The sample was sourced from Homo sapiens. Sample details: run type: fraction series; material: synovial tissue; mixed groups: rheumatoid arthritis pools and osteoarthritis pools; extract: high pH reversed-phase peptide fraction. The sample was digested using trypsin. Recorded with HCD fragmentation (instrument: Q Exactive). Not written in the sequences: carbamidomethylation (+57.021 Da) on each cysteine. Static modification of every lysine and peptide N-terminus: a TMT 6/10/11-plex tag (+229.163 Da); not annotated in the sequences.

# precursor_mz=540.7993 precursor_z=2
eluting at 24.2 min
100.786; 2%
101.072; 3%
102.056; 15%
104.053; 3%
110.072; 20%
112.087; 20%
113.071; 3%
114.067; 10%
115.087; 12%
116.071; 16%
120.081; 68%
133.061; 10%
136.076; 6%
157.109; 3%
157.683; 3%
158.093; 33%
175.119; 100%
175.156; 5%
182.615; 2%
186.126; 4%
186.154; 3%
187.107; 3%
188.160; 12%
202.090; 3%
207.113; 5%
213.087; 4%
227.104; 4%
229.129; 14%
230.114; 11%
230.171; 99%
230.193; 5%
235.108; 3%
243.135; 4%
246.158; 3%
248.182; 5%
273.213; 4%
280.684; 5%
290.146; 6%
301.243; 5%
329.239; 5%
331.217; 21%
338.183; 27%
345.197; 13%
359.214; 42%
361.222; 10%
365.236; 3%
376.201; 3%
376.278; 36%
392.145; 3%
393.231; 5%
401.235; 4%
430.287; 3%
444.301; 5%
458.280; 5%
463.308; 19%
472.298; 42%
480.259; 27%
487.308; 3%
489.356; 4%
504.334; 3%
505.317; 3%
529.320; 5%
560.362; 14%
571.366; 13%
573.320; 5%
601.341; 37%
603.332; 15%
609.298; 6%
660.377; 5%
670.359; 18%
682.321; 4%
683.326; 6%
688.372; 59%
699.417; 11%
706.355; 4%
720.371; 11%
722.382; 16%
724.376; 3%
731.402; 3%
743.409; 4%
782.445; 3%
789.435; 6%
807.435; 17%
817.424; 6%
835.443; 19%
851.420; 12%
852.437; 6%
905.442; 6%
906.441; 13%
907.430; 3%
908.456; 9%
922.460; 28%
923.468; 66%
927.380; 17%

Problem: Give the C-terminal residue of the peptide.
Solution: Residue: arginine (R).

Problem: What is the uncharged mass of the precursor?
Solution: Computed: 1079.584 Da. Method: (m/z − 1.00728) × 2.

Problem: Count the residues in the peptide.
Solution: It contains 7 residues.

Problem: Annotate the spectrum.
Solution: 175.119 is y1 +R, 246.158 is y2 +A, 393.231 is y3 +F, 480.259 is y4 +S, 609.298 is y5 +E, 722.382 is y6 +I, 359.214 is b1 +E, 472.298 is b2 +I, 601.341 is b3 +E, 688.372 is b4 +S, 835.443 is b5 +F, 157.109 is y1-18, 158.093 is y1-17, 229.129 is y2-17, 376.201 is y3-17, 670.359 is b4-18, 817.424 is b5-18, 331.217 is a1, 444.301 is a2, 660.377 is a4, 207.113 is SF-28 internal, 235.108 is SF internal, 243.135 is IE internal, 102.056 is imm(E), 112.087 is imm(R-17), 120.081 is imm(F), 230.171 is whole tag

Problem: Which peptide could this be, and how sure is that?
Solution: EIESFAR, high